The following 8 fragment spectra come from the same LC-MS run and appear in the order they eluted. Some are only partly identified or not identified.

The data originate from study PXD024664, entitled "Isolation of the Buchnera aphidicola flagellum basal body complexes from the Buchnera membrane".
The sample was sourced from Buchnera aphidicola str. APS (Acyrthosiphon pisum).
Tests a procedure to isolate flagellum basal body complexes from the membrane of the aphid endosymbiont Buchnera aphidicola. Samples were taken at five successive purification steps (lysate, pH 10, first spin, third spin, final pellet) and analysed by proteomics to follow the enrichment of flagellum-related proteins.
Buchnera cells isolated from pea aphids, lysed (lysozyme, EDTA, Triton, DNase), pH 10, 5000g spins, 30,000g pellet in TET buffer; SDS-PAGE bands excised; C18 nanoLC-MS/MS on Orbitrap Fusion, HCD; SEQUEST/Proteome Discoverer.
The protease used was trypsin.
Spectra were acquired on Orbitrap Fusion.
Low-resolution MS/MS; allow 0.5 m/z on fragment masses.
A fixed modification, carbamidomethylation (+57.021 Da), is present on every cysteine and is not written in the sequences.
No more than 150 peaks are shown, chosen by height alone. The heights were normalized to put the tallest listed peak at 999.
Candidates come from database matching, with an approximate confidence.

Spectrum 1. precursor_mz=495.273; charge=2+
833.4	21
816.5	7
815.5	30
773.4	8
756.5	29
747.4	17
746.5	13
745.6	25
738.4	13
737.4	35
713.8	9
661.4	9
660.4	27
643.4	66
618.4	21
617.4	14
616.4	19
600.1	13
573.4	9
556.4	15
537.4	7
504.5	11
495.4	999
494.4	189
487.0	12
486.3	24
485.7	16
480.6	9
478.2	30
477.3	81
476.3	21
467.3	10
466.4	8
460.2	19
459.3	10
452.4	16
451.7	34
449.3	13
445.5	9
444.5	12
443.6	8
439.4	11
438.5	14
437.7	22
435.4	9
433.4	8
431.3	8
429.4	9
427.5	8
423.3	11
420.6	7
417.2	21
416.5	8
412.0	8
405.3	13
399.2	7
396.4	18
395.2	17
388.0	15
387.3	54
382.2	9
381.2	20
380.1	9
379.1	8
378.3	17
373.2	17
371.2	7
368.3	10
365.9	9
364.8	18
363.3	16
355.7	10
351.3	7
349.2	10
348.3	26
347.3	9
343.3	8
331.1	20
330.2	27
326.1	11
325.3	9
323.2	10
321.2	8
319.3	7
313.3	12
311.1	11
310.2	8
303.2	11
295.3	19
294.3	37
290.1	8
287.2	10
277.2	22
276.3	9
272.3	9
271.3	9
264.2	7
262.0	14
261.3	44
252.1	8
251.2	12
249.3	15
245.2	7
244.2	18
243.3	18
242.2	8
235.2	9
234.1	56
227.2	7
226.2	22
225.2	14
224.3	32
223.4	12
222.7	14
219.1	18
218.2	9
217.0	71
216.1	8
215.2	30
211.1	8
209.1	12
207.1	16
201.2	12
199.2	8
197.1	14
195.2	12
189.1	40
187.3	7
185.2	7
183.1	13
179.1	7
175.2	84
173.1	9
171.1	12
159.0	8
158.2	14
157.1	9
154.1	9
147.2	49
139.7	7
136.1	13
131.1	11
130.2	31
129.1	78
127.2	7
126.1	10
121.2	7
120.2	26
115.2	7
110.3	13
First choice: SEISELRR
ID confidence: probable
Molecular formula: C40H72N14O15
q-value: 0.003
Neutral mass: 988.531 Da
Fragment assignments:
175.2,y1
573.4,y4
660.4,y5
773.4,y6
387.3,y6²⁺
217.0,b2
330.2,b3
417.2,b4
815.5,b7
313.3,y2-H2O
199.2,b2-H2O
399.2,b4-H2O
189.1,a2
486.3,prec-H2O²⁺
661.4,y5 isotope
816.5,b7 isotope

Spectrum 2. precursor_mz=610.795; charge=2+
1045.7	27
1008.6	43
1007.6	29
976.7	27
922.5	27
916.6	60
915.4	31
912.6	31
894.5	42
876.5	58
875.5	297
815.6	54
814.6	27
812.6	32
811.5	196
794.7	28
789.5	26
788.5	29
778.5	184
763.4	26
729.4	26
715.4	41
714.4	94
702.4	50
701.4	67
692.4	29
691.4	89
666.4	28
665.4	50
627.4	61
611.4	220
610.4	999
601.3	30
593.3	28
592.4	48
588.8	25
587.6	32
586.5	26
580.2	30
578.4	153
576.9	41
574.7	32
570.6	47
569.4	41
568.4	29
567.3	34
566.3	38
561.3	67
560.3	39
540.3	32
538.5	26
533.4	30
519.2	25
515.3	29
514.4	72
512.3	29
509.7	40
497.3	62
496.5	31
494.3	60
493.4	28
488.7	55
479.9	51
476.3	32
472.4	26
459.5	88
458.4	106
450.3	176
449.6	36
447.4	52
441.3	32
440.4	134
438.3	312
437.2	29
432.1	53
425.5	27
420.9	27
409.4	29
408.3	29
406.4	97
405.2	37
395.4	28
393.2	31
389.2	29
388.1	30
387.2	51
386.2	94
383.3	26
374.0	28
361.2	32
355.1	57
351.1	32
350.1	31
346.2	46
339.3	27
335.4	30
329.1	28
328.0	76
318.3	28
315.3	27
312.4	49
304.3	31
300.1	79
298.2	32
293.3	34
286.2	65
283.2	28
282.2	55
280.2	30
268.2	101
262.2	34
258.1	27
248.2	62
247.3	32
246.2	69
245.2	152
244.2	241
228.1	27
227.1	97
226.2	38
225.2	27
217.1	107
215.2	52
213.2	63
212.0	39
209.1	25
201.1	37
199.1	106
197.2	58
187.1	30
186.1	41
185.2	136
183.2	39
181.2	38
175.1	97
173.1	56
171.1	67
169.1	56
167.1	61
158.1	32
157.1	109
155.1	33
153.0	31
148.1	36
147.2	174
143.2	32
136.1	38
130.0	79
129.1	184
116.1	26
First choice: EDTPSIQGM[Oxidation]VK
ID confidence: confident
Molecular formula: C50H85N13O20S
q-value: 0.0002
Neutral mass: 1219.575 Da
Fragment assignments:
147.2,y1
246.2,y2
393.2,y3
450.3,y4
578.4,y5
691.4,y6
778.5,y7
875.5,y8
438.3,y8²⁺
346.2,b3
129.1,y1-H2O
227.1,b2-H2O
512.3,b5-H2O
217.1,a2
692.4,y6 isotope
876.5,y8 isotope

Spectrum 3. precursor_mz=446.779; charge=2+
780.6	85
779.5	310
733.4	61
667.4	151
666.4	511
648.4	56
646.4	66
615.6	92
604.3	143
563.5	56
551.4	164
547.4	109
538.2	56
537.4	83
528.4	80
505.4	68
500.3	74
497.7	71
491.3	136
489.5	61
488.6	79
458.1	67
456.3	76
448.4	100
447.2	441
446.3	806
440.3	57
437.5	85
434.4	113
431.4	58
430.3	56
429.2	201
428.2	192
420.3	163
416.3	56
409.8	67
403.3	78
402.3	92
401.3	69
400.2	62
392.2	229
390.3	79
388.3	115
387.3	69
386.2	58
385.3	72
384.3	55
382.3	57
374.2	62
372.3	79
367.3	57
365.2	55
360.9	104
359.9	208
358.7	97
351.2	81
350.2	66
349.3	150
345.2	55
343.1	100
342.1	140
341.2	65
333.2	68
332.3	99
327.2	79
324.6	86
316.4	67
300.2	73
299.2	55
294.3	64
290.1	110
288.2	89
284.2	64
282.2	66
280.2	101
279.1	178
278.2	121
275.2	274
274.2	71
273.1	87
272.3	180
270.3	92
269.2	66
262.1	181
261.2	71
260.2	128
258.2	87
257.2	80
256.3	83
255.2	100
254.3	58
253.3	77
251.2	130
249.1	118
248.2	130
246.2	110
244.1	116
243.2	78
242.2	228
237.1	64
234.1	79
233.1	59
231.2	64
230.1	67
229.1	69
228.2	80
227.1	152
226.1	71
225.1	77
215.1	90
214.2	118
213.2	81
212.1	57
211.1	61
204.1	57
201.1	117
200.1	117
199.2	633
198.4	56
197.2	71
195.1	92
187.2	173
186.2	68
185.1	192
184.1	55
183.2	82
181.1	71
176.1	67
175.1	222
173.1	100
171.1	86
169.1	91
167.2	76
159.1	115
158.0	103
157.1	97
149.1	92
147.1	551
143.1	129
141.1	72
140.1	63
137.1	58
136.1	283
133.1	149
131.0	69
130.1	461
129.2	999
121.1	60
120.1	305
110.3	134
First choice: LLDYLKK
ID confidence: probable
Molecular formula: C43H73N9O11
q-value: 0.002
Neutral mass: 891.543 Da
Fragment assignments:
147.1,y1
275.2,y2
388.3,y3
551.4,y4
666.4,y5
779.5,y6
505.4,b4
129.2,y1-H2O
258.2,y2-NH3
648.4,y5-H2O
199.2,a2
136.1,imm Y
667.4,y5 isotope
780.6,y6 isotope

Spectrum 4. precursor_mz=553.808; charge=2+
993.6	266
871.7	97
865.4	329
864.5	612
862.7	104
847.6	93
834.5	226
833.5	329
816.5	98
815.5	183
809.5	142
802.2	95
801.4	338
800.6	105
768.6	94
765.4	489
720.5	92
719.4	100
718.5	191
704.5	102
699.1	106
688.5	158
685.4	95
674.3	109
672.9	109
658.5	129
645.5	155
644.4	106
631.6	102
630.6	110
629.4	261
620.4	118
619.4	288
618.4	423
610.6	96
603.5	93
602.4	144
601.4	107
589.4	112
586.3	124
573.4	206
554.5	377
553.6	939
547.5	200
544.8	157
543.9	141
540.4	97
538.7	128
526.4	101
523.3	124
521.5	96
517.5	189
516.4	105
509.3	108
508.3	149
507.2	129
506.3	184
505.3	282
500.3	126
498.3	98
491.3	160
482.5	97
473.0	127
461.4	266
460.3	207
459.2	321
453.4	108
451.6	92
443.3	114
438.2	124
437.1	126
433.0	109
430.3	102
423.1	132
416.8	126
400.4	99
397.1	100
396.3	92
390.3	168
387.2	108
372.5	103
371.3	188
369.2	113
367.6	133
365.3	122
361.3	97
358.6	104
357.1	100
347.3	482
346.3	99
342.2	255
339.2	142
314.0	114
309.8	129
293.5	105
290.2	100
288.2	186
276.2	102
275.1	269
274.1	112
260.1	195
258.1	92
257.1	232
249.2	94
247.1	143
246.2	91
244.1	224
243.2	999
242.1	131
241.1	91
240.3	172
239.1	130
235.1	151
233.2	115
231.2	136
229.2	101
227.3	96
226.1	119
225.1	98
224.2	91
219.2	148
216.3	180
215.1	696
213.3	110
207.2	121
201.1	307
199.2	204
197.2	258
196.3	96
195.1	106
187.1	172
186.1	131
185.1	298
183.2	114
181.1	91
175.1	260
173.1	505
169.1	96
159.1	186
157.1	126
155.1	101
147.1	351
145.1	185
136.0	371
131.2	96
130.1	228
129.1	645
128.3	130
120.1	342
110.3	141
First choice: LEFEAGISIK
ID confidence: confident
Molecular formula: C51H83N11O16
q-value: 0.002
Neutral mass: 1105.601 Da
Fragment assignments:
147.1,y1
347.3,y3
517.5,y5
864.5,y8
993.6,y9
243.2,b2
390.3,b3
129.1,y1-H2O
443.3,y4-NH3
215.1,a2
491.3,a4
544.8,prec-H2O²⁺
120.1,imm F
865.4,y8 isotope

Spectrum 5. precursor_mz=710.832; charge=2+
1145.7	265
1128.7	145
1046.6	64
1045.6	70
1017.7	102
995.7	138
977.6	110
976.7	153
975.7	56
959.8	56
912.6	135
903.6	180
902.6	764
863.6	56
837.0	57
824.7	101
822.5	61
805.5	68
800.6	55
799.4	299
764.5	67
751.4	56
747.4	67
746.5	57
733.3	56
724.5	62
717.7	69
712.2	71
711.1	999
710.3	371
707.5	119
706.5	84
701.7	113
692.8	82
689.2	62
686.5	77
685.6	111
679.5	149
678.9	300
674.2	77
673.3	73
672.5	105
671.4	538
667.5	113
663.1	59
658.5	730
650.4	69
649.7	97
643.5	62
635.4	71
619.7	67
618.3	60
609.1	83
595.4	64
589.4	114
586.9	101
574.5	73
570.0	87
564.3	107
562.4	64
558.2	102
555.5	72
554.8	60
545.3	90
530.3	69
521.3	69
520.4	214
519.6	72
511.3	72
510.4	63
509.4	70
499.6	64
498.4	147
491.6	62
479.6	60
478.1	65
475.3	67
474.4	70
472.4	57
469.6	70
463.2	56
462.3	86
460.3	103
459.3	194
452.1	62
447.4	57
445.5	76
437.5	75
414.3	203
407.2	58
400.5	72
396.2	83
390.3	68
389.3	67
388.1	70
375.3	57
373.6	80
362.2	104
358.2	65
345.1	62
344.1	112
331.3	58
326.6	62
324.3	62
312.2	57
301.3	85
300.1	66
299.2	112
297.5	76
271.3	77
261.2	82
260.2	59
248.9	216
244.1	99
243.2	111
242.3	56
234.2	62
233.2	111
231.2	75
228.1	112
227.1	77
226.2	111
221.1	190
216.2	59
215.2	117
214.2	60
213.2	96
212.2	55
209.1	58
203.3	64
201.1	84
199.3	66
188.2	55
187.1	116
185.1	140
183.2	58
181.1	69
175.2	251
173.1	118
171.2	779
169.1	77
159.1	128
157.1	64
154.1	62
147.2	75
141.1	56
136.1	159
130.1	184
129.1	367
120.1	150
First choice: none found
Neutral mass: 1419.649 Da

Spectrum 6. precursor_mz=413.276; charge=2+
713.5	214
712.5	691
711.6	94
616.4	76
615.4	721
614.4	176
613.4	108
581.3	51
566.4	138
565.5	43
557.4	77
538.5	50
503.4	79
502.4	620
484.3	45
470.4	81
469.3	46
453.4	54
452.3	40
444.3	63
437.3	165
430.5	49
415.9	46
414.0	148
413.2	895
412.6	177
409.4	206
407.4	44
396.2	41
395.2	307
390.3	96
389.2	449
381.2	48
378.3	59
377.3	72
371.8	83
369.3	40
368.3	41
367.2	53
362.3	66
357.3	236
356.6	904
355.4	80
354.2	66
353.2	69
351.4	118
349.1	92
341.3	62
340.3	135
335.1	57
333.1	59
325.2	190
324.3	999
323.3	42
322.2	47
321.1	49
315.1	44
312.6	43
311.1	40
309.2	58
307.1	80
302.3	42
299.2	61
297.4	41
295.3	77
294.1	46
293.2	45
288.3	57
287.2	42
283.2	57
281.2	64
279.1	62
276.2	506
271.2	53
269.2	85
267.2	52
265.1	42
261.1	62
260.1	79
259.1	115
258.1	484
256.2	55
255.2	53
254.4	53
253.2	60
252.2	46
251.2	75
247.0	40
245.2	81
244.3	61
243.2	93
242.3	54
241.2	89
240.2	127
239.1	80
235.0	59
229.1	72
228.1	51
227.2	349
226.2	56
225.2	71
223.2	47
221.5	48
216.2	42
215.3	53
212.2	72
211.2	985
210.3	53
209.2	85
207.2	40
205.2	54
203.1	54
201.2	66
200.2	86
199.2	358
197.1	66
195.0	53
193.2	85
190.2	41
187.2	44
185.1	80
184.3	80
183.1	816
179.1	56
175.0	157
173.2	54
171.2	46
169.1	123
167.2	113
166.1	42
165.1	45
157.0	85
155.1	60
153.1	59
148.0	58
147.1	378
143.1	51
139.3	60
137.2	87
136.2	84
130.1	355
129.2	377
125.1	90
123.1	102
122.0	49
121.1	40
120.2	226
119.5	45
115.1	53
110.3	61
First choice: IPLLIEK
ID confidence: probable
Molecular formula: C40H72N8O10
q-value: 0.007
Neutral mass: 824.537 Da
Fragment assignments:
147.1,y1
276.2,y2
389.2,y3
502.4,y4
615.4,y5
712.5,y6
211.2,b2
324.3,b3
437.3,b4
129.2,y1-H2O
484.3,y4-H2O
193.2,b2-H2O
183.1,a2
390.3,y3 isotope
503.4,y4 isotope
616.4,y5 isotope
713.5,y6 isotope

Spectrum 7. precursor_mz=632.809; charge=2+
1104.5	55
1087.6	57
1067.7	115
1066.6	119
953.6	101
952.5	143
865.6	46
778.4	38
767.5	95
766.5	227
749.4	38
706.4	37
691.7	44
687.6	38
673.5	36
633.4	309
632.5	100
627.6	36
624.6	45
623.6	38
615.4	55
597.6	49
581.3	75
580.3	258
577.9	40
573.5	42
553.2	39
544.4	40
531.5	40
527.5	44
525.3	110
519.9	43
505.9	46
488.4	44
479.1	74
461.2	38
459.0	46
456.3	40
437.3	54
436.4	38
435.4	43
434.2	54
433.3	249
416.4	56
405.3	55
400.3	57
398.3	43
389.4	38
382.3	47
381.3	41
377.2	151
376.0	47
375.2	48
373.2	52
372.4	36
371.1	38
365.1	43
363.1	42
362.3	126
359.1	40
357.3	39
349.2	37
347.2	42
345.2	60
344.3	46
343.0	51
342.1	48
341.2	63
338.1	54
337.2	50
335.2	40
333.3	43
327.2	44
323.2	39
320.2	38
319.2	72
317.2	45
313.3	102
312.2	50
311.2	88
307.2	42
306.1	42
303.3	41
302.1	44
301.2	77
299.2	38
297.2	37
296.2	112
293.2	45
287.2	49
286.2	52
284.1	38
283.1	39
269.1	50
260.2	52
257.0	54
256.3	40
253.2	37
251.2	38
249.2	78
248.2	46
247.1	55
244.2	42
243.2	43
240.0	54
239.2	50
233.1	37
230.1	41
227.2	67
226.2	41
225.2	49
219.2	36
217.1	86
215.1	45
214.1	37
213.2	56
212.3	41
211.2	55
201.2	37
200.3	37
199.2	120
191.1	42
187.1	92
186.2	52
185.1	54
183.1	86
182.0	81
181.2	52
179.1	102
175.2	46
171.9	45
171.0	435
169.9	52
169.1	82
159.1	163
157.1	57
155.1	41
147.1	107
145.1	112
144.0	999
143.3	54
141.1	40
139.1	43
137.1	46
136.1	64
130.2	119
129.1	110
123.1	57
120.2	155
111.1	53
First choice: unassigned
Neutral mass: 1263.603 Da

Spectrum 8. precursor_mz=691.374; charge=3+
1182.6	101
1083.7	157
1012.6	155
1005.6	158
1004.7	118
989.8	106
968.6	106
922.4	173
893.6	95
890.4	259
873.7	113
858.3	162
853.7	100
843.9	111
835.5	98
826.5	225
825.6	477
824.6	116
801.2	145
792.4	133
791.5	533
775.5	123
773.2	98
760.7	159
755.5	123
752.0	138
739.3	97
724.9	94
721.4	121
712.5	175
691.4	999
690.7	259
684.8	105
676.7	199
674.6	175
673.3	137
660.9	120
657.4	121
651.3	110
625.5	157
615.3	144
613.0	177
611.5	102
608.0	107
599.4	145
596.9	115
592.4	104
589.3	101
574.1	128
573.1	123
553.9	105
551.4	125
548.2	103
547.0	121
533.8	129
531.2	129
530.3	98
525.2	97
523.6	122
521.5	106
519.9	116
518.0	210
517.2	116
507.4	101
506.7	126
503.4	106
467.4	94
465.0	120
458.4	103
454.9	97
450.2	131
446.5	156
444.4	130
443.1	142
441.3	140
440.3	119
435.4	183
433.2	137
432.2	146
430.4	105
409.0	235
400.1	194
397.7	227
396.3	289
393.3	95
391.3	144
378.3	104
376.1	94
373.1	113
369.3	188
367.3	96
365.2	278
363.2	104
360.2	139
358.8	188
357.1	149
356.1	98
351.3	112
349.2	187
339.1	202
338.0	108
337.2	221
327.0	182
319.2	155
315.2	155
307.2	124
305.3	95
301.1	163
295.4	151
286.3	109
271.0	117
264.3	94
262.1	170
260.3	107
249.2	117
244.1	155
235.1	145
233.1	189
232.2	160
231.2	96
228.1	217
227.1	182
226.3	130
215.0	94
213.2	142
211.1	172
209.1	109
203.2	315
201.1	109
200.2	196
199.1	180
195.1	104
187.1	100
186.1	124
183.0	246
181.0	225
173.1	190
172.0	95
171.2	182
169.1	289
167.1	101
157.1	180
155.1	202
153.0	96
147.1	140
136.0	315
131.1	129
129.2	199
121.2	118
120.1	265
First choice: unidentified
Neutral mass: 2071.100 Da